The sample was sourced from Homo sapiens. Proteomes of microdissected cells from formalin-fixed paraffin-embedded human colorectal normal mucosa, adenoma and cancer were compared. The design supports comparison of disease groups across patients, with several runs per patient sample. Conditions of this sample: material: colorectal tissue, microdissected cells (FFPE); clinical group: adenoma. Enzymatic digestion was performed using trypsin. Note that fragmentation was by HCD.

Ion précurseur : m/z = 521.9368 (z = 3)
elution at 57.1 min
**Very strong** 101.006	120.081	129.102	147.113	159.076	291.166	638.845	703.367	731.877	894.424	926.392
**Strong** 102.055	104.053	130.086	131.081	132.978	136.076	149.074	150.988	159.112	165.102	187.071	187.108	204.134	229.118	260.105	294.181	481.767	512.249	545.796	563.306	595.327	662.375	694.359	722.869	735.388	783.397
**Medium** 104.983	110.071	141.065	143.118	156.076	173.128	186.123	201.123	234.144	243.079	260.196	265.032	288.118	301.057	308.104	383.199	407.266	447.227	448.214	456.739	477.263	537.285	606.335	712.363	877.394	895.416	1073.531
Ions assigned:
y1: 147.113
y2: 204.134
y3: 291.166
y5: 477.263
y9++: 481.767
y10++: 545.796
y11++: 595.327
y12++: 638.845
y13++: 703.367
y14++: 731.877
b2: 159.076
b3: 288.118
y1-H2O: 129.102
y1-NH3: 130.086
y2-H2O: 186.123
y2-NH3: 187.108
y10-NH3++: 537.285
y13-H2O++: 694.359
y14-H2O++: 722.869
b2-H2O: 141.065
a2: 131.081
int(LS-CO): 173.128
int(GE): 187.071
int(LS): 201.123
E immonium: 102.055
Sequences that fit:
#1 TGESVQSRELSVSGK [almost certain, 99%]
Elemental formula: C63H110N20O26
Theoretical neutral mass: 1562.7900 Da
Precursor error: -0.9 ppm
Bond coverage: 10 of 14
Source protein: F-box only protein 38 (FBXO38, Q6PIJ6)
Protein positions: 629-643
Measured neutral mass: 1562.789 Da
Order not fixed by the main ion series: S7-L10, S11-V12